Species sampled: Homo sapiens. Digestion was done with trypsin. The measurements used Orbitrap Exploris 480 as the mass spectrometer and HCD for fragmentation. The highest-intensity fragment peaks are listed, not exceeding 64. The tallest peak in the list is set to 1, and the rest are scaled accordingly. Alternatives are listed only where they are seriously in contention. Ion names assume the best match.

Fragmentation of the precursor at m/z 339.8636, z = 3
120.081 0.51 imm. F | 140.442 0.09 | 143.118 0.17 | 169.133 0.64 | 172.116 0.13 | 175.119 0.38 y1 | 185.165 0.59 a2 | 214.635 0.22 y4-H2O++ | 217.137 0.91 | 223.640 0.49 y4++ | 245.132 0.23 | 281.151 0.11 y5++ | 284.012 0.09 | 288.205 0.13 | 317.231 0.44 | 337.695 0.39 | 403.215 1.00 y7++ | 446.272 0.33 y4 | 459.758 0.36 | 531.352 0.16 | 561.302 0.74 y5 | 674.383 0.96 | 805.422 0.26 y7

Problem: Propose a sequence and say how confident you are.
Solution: LVFPDLGTR (confidence 85%)